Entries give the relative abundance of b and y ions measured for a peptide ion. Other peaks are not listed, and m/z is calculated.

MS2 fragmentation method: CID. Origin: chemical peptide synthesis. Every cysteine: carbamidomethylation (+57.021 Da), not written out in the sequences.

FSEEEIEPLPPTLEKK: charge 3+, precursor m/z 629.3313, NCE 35
mz 235.11 intens 8 b(2)
mz 259.17 intens 2 y(4)++
mz 275.21 intens 3 y(2)
mz 358.22 intens 3 y(6)++
mz 364.15 intens 2 b(3)
mz 404.25 intens 1 y(3)
mz 406.75 intens 61 y(7)++
mz 463.29 intens 2 y(8)++
mz 493.19 intens 7 b(4)
mz 511.82 intens 24 y(9)++
mz 517.33 intens 3 y(4)
mz 576.34 intens 20 y(10)++
mz 618.38 intens 11 y(5)
mz 622.24 intens 4 b(5)
mz 697.40 intens 26 y(12)++
mz 715.43 intens 10 y(6)
mz 735.32 intens 9 b(6)
mz 761.92 intens 40 y(13)++
mz 812.49 intens 40 y(7)
mz 826.44 intens 100 y(14)++
mz 864.36 intens 17 b(7)
mz 869.96 intens 54 y(15)++
mz 870.44 intens 54 b(15)++
mz 925.57 intens 2 y(8)
mz 961.41 intens 5 b(8)
mz 1022.62 intens 7 y(9)
mz 1074.50 intens 15 b(9)
mz 1151.67 intens 2 y(10)
mz 1264.75 intens 1 y(11)

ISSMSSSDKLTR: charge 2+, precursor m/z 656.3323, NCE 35
mz 201.12 intens 2 b(2)
mz 276.17 intens 7 y(2)
mz 288.16 intens 6 b(3)
mz 360.21 intens 1 y(6)++
mz 389.25 intens 10 y(3)
mz 419.20 intens 2 b(4)
mz 447.24 intens 16 y(8)++
mz 462.21 intens 2 b(9)++
mz 506.23 intens 3 b(5)
mz 512.76 intens 22 y(9)++
mz 517.35 intens 37 y(4)
mz 556.27 intens 100 y(10)++
mz 569.28 intens 6 b(11)++
mz 593.26 intens 4 b(6)
mz 599.79 intens 84 y(11)++
mz 632.37 intens 20 y(5)
mz 680.29 intens 2 b(7)
mz 719.40 intens 14 y(6)
mz 795.32 intens 10 b(8)
mz 806.44 intens 35 y(7)
mz 893.47 intens 61 y(8)
mz 923.41 intens 2 b(9)
mz 1024.51 intens 14 y(9)
mz 1036.50 intens 4 b(10)
mz 1111.54 intens 18 y(10)
mz 1137.55 intens 4 b(11)
mz 1198.57 intens 4 y(11)

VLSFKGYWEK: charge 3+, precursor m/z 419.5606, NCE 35
mz 138.58 intens 1 y(2)++
mz 147.11 intens 1 y(1)
mz 213.16 intens 61 b(2)
mz 231.62 intens 1 y(3)++
mz 276.16 intens 1 y(2)
mz 288.18 intens 1 b(5)++
mz 300.19 intens 4 b(3)
mz 313.15 intens 1 y(4)++
mz 341.66 intens 3 y(5)++
mz 398.22 intens 1 b(7)++
mz 405.71 intens 3 y(6)++
mz 447.26 intens 1 b(4)
mz 462.23 intens 4 y(3)
mz 479.25 intens 10 y(7)++
mz 491.26 intens 1 b(8)++
mz 555.78 intens 3 b(9)++
mz 575.36 intens 2 b(5)
mz 579.30 intens 100 y(9)++
mz 625.30 intens 1 y(4)
mz 632.38 intens 1 b(6)
mz 682.32 intens 5 y(5)
mz 795.44 intens 1 b(7)
mz 810.41 intens 1 y(6)
mz 957.48 intens 1 y(7)
mz 981.52 intens 1 b(8)
mz 1110.56 intens 1 b(9)

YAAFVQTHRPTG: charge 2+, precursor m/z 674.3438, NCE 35
mz 235.11 intens 15 b(2)
mz 274.14 intens 34 y(3)
mz 306.14 intens 18 b(3)
mz 430.24 intens 49 y(4)
mz 448.24 intens 15 y(8)++
mz 453.21 intens 30 b(4)
mz 521.78 intens 37 y(9)++
mz 537.78 intens 29 b(9)++
mz 552.28 intens 16 b(5)
mz 557.29 intens 100 y(10)++
mz 567.30 intens 54 y(5)
mz 586.30 intens 12 b(10)++
mz 592.81 intens 27 y(11)++
mz 636.83 intens 36 b(11)++
mz 668.35 intens 26 y(6)
mz 680.34 intens 3 b(6)
mz 781.39 intens 10 b(7)
mz 796.41 intens 77 y(7)
mz 895.47 intens 70 y(8)
mz 918.45 intens 23 b(8)
mz 1042.54 intens 17 y(9)
mz 1074.55 intens 67 b(9)
mz 1113.58 intens 8 y(10)
mz 1184.62 intens 1 y(11)

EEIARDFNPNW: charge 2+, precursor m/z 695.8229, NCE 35
mz 205.10 intens 1 y(1)
mz 259.09 intens 2 b(2)
mz 300.16 intens 1 b(5)++
mz 319.14 intens 4 y(2)
mz 372.18 intens 1 b(3)
mz 416.19 intens 83 y(3)
mz 431.21 intens 1 b(7)++
mz 443.21 intens 1 b(4)
mz 488.23 intens 1 b(8)++
mz 510.24 intens 1 y(8)++
mz 530.24 intens 14 y(4)
mz 536.76 intens 2 b(9)++
mz 566.78 intens 3 y(9)++
mz 593.78 intens 27 b(10)++
mz 599.31 intens 4 b(5)
mz 631.30 intens 2 y(10)++
mz 677.30 intens 2 y(5)
mz 714.34 intens 3 b(6)
mz 792.33 intens 2 y(6)
mz 861.41 intens 16 b(7)
mz 948.43 intens 3 y(7)
mz 975.45 intens 100 b(8)
mz 1019.47 intens 5 y(8)
mz 1072.51 intens 1 b(9)
mz 1132.55 intens 3 y(9)
mz 1186.55 intens 6 b(10)
mz 1261.60 intens 1 y(10)

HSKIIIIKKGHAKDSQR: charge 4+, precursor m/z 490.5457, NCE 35
mz 152.09 intens 1 y(2)++
mz 156.10 intens 1 b(4)+++
mz 175.12 intens 3 y(1)
mz 177.10 intens 1 b(3)++
mz 211.78 intens 1 y(5)+++
mz 225.10 intens 13 b(2)
mz 231.49 intens 1 b(6)+++
mz 235.46 intens 1 y(6)+++
mz 269.18 intens 1 b(7)+++
mz 281.15 intens 3 y(7)+++
mz 290.18 intens 7 b(5)++
mz 300.15 intens 1 y(8)+++
mz 303.18 intens 2 y(2)
mz 317.17 intens 7 y(5)++
mz 342.85 intens 1 y(9)+++
mz 346.73 intens 12 b(6)++
mz 352.69 intens 19 y(6)++
mz 353.19 intens 9 b(3)
mz 354.58 intens 1 b(9)+++
mz 385.55 intens 9 y(10)+++
mz 390.21 intens 40 y(3)
mz 403.27 intens 6 b(7)++
mz 421.22 intens 6 y(7)++
mz 449.73 intens 31 y(8)++
mz 460.94 intens 30 y(12)+++
mz 466.28 intens 12 b(4)
mz 467.32 intens 21 b(8)++
mz 485.65 intens 1 b(13)+++
mz 498.64 intens 7 y(13)+++
mz 505.24 intens 52 y(4)
mz 513.78 intens 50 y(9)++
mz 523.99 intens 14 b(14)+++
mz 531.36 intens 3 b(9)++
mz 536.33 intens 17 y(14)+++
mz 553.00 intens 4 b(15)+++
mz 559.87 intens 3 b(10)++
mz 577.82 intens 98 y(10)++
mz 579.36 intens 85 b(5)
mz 595.69 intens 16 b(16)+++
mz 608.04 intens 69 y(16)+++
mz 628.40 intens 10 b(11)++
mz 633.33 intens 13 y(5)
mz 634.37 intens 100 y(11)++
mz 663.92 intens 5 b(12)++
mz 690.91 intens 61 y(12)++
mz 692.45 intens 28 b(6)
mz 704.37 intens 10 y(6)
mz 727.97 intens 1 b(13)++
mz 747.45 intens 24 y(13)++
mz 803.99 intens 17 y(14)++
mz 805.53 intens 15 b(7)
mz 829.00 intens 1 b(15)++
mz 841.43 intens 2 y(7)
mz 898.45 intens 8 y(8)
mz 933.62 intens 1 b(8)
mz 1026.54 intens 2 y(9)
mz 1061.72 intens 1 b(9)
mz 1118.74 intens 1 b(10)
mz 1154.64 intens 1 y(10)
mz 1267.72 intens 1 y(11)
mz 1380.81 intens 1 y(12)